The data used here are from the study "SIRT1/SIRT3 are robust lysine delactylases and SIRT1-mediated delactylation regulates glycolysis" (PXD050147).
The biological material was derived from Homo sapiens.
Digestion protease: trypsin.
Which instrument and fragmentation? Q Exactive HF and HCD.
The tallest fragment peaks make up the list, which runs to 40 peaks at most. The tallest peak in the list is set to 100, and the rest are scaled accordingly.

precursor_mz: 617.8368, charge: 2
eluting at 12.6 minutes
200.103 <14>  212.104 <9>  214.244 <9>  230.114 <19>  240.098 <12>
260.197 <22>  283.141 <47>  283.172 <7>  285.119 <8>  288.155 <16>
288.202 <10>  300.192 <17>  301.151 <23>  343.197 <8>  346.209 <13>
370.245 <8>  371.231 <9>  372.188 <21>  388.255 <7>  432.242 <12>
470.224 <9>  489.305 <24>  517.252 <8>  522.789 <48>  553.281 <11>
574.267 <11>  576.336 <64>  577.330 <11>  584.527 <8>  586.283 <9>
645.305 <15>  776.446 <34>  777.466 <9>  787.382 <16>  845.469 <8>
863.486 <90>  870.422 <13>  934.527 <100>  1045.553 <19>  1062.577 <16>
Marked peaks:
260.197: y2 +LK
388.255: y3 +Q
489.305: y4 +T
576.336: y5 +S
776.446: y6 +K[Lactyl]
863.486: y7 +S
432.242: y7^2
934.527: y8 +A
1062.577: y9 +Q
301.151: b3 +ATQ
372.188: b4 +A
370.245: y3-18
371.231: y3-17
845.469: y7-18
1045.553: y9-17
522.789: y9-18^2
283.141: b3-18
200.103: QA internal
212.104: TQ-18 internal
230.114: TQ internal
288.155: SK[Lactyl] internal
343.197: TQL internal
Proposed sequence: ATQASK[Lactyl]STQLK (0.75) or anything else (0.25)